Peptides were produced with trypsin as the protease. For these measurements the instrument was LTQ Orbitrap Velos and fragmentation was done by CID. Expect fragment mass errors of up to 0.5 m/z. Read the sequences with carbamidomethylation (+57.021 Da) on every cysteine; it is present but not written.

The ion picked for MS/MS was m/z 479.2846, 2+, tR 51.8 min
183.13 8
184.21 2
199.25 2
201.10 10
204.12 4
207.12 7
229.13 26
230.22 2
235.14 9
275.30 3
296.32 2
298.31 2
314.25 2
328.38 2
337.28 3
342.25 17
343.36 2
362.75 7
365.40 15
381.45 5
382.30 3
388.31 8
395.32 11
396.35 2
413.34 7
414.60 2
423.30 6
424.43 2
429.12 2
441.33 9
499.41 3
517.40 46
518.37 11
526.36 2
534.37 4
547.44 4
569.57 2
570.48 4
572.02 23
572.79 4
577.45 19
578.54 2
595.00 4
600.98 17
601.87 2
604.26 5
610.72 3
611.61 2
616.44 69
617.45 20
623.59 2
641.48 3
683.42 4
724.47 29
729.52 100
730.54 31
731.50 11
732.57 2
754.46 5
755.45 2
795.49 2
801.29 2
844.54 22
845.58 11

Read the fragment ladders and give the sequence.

The precursor sits at m/z 479.2846 with charge 2+, so the neutral mass is 956.555 Da.

The y ladder begins at 19.018 (water plus a proton) and is read from the C-terminus:
y2 204.12: +185.10 = a gap (could be A + N, or G + K/Q, in either order)
y3 275.30: +71.18 = A
y4 388.31: +113.01 = L/I
y5 517.40: +129.09 = E
y6 616.44: +99.04 = V
y7 729.52: +113.08 = L/I
y8 844.54: +115.02 = D
Intact peptide (MH+) less the final y ion: 113.02 = L/I

b series, N-terminal residue first, counted from a proton (1.007):
b2 229.13: +228.12 = a gap (could be D + L/I, or E + V, or M + P, or N + N, in either order)
b3 342.25: +113.12 = L/I
b4 441.33: +99.08 = V
b5 570.48: +129.15 = E
b6 683.42: +112.94 = L/I
b7 754.46: +71.04 = A
From the final b ion to the full peptide (MH+, water subtracted): 185.09 = a gap (could be A + N, or G + K/Q, in either order)

Together the steps give LDLVELA{185.10}, with each open stretch written as its mass. Each L may be isoleucine.

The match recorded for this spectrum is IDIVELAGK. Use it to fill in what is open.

185.10: GK, 185.116 by calculation
The peptide's calculated mass is 956.554 Da.

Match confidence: 99%
Interpreted peaks:
729.52  y7
616.44  y6
517.40  y5
730.54  y7 isotope
229.13  b2
844.54  y8
617.45  y6 isotope
342.25  b3
365.40  y7^2
845.58  y8 isotope
518.37  y5 isotope
201.10  a2
441.33  b4
388.31  y4
413.34  a4
423.30  b4-18
754.46  b7
570.48  b5
683.42  b6
204.12  y2
275.30  y3
499.41  y5-18
314.25  a3
755.45  b7 isotope
424.43  b4-18 isotope